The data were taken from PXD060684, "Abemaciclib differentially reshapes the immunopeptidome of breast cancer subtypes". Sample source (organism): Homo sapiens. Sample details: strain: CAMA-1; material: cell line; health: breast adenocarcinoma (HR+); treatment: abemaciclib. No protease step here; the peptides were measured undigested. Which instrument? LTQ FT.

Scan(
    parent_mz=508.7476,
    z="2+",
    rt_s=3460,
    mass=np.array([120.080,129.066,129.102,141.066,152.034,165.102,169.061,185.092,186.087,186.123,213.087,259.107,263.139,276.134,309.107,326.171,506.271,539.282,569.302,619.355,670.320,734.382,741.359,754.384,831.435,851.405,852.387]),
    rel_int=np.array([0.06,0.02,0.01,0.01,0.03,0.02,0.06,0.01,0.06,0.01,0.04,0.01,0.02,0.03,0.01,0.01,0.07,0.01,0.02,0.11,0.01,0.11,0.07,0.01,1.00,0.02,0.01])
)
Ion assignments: y5 (539.28), y6 (670.32), y7 (741.36), b2 (276.13), b8 (851.41), y8-NH3 (852.39), b2-NH3 (259.11), imm. F (120.08)
Match: FQAMGKTSF (90%)
Precursor error: +0.9 ppm | Share of listed intensity explained: 12% | Protein: Cytokine-like nuclear factor N-PAC (GLYR1, Q49A26) | Residues: 417-425 | Taxon: Homo sapiens | Measured neutral mass: 1015.481 Da | Residues whose order the peaks leave open: F1-Q2, G5-S8
Looks chimeric with: GQPDISRPF (2+), giving b2 (186.09), y2 (263.14), y4 (506.27), y5 (619.36), y6 (734.38), b7 (754.38), y7 (831.44)